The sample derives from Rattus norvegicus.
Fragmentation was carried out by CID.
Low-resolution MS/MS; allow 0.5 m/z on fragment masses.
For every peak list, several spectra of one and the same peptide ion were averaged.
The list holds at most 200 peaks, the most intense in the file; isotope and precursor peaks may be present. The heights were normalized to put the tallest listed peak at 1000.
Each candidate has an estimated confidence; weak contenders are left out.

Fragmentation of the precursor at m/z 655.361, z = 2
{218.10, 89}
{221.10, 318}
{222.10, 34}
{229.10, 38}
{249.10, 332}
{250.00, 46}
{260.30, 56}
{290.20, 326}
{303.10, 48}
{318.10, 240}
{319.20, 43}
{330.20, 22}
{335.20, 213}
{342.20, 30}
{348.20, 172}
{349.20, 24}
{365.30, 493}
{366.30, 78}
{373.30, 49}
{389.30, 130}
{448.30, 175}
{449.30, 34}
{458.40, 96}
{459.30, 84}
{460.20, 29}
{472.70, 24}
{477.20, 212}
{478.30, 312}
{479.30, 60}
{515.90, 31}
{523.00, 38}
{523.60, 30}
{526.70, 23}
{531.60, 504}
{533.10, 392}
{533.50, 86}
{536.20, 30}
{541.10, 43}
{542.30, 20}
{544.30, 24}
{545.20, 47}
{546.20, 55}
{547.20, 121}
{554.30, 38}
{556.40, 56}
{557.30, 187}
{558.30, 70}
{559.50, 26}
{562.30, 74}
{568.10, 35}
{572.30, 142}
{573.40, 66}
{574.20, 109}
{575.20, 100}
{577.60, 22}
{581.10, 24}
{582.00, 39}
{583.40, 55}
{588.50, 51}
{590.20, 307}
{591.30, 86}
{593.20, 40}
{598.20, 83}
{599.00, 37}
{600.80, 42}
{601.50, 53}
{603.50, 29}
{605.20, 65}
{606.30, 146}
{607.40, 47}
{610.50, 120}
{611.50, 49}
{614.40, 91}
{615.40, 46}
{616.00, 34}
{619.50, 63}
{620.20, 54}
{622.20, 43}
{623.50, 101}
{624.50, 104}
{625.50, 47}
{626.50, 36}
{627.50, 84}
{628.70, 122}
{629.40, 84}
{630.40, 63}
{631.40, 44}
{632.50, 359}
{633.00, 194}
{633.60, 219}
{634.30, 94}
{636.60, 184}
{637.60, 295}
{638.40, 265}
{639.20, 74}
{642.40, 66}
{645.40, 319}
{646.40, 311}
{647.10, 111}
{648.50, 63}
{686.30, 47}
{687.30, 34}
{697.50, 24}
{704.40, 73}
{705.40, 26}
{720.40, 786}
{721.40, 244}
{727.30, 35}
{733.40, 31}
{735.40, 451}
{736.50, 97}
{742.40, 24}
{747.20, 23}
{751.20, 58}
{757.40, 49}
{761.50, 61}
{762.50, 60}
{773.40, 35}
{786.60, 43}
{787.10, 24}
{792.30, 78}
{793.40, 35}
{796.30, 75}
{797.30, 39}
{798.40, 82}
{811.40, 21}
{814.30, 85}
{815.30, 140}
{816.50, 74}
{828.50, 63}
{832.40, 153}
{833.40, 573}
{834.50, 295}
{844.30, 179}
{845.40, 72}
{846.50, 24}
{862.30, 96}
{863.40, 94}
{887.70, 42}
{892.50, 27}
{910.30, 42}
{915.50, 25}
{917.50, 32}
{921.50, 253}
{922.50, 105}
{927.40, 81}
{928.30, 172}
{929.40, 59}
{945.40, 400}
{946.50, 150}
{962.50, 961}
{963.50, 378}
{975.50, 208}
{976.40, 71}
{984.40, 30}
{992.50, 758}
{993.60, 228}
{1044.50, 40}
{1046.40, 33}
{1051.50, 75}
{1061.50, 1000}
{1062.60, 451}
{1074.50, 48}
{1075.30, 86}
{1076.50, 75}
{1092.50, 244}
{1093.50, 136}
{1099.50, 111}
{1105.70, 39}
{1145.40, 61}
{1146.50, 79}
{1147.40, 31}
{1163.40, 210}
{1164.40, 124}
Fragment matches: 218.10 = y2, 365.30 = y3, 478.30 = y4, 606.30 = y5, 720.40 = y6, 833.40 = y7, 962.50 = y8, 1061.50 = y9, 531.60 = y9++, 249.10 = b2, 348.20 = b3, 477.20 = b4, 590.20 = b5, 704.40 = b6, 832.40 = b7, 945.40 = b8, 1092.50 = b9, 1163.40 = b10, 330.20 = b3-H2O, 572.30 = b5-H2O, 686.30 = b6-H2O, 814.30 = b7-H2O, 927.40 = b8-H2O, 1074.50 = b9-H2O, 221.10 = a2, 366.30 = y3 isotope, 479.30 = y4 isotope, 573.40 = b5-H2O isotope, 591.30 = b5 isotope, 607.40 = y5 isotope, 705.40 = b6 isotope, 721.40 = y6 isotope, 834.50 = y7 isotope, 946.50 = b8 isotope, 963.50 = y8 isotope, 1062.60 = y9 isotope, 1093.50 = b9 isotope, 1164.40 = b10 isotope
Call: TFVEINQIFAK (very strong, 99%)
Mods: none | Molecular formula: C62H96N14O17 | Intensity explained: 44% | Protein match: Solute carrier family 2, facilitated glucose transporter member 5 (Slc2a5, P43427) | Position in protein: 466-476